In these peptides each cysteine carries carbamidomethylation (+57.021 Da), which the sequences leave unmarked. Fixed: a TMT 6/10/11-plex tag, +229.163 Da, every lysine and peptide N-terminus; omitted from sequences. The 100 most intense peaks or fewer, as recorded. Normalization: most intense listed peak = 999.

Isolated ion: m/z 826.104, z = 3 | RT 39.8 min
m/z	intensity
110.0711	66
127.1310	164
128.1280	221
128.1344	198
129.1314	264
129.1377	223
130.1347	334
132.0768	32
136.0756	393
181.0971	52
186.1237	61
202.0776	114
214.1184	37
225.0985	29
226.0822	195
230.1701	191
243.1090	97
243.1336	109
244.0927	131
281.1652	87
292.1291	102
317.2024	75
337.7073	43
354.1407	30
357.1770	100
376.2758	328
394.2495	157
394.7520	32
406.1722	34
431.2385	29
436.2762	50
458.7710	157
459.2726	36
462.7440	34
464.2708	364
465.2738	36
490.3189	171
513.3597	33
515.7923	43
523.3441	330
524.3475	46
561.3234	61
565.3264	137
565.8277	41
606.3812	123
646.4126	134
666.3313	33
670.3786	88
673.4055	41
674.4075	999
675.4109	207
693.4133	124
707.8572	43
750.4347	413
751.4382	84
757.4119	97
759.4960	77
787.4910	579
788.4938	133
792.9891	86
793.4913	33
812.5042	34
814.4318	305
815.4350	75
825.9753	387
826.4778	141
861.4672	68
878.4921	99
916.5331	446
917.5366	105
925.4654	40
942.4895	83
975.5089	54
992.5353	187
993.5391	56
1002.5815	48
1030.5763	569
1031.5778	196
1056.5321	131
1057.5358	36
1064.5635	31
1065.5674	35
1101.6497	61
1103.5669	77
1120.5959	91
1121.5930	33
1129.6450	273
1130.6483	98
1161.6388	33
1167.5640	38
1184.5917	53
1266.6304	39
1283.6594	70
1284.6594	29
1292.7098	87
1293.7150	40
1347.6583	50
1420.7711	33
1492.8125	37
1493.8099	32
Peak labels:
- 376.2758: y1+
- 523.3441: y2+
- 670.3786: y3+
- 757.4119: y4+
- 814.4318: y5+
- 942.4895: y6+
- 1056.5321: y7+
- 1184.5917: y8+
- 1347.6583: y9+
- 317.2024: b1+
- 464.2708: b2+
- 561.3234: b3+
- 674.4075: b4+
- 787.4910: b5+
- 916.5331: b6+
- 1030.5763: b7+
- 1129.6450: b8+
- 1292.7098: b9+
- 1420.7711: b10+
- 606.3812: y3-CH4SO+
- 693.4133: y4-CH4SO+
- 750.4347: y5-CH4SO+
- 878.4921: y6-CH4SO+
- 925.4654: y6-NH3+
- 462.7440: y6-H2O++
- 992.5353: y7-CH4SO+
- 1120.5959: y8-CH4SO+
- 1167.5640: y8-NH3+
- 1283.6594: y9-CH4SO+
- 436.2762: a2+
- 646.4126: a4+
- 759.4960: a5+
- 1002.5815: a7+
- 1101.6497: a8+
- 186.1237: internal-NV-CO
- 214.1184: internal-NV
- 226.0822: internal-EN-H2O
- 243.1090: internal-QN
- 243.1336: internal-IE
- 244.0927: internal-EN
- 292.1291: internal-YQ
- 357.1770: internal-IEN
- 406.1722: internal-YQN
- 136.0756: Imm-Y
- 230.1701: whole tag
- 127.1310: reporter
- 128.1280: reporter
- 128.1344: reporter
- 129.1314: reporter
- 129.1377: reporter
- 130.1347: reporter
- 465.2738: b2+ isotope
- 524.3475: y2+ isotope
- 675.4109: b4+ isotope
- 751.4382: y5-CH4SO+ isotope
- 788.4938: b5+ isotope
- 815.4350: y5+ isotope
- 917.5366: b6+ isotope
- 993.5391: y7-CH4SO+ isotope
- 1031.5778: b7+ isotope
- 1057.5358: y7+ isotope
- 1121.5930: y8-CH4SO+ isotope
- 1130.6483: b8+ isotope
- 1284.6594: y9-CH4SO+ isotope
- 1293.7150: b9+ isotope
Potential peptides:
- SFPIIENVYQNQGSM(+15.99)FK: 0.99
Elemental formula: C107[13C]8H176N24[15N]2O32S | Calculated mass: 2475.2874 Da | Backbone bonds with an ion: 16 of 16 | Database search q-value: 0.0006 | Neutral mass: 2475.290 Da

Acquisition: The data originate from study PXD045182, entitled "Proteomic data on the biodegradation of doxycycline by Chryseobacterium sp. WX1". The biological source of the sample is Chryseobacterium sp. P567. The enzyme used for digestion was trypsin. Instrument: Orbitrap Exploris 480 (fragmentation by HCD).